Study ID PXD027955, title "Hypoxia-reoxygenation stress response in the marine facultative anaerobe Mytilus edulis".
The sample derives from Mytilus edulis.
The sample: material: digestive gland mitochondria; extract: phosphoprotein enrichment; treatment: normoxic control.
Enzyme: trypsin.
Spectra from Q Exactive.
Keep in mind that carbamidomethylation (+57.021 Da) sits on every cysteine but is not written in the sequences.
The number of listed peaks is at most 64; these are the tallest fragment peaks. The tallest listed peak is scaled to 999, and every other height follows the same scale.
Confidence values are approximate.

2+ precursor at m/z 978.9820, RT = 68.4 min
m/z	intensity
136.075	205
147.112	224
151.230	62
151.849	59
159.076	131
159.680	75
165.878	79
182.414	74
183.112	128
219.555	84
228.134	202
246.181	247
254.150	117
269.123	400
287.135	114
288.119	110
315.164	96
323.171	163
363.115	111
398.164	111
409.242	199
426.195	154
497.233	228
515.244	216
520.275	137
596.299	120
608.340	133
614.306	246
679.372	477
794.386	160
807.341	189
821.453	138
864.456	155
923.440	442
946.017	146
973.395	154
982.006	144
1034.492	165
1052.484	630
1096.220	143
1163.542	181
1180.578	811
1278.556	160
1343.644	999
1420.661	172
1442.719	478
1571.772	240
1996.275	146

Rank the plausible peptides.
GAVSAEVYKEEDAAQYVK - 0.99

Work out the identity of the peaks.
| m/z | ion |
|---|---|
| 136.075 | Imm-Y |
| 147.112 | y1 |
| 159.076 | internal-SA |
| 228.134 | b3 |
| 246.181 | y2 |
| 288.119 | internal-SAE |
| 315.164 | b4 |
| 409.242 | y3 |
| 497.233 | b6-18 |
| 515.244 | b6 |
| 520.275 | y4-17 |
| 596.299 | b7-18 |
| 608.340 | y5 |
| 614.306 | b7 |
| 679.372 | y6 |
| 923.440 | y8 |
| 1034.492 | y9-18 |
| 1052.484 | y9 |
| 1163.542 | b11 |
| 1180.578 | y10 |
| 1343.644 | y11 |
| 1420.661 | b14 |
| 1442.719 | y12 |
| 1571.772 | y13 |

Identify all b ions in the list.
b3, b4, b6, b7, b11 and b14.

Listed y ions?
y1, y2, y3, y5, y6, y8, y9, y10, y11, y12 and y13.

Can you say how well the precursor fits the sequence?
The theoretical value, m/z 978.9811, yields a relative error of +0.9 ppm.

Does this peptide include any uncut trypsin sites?
1 (after K9).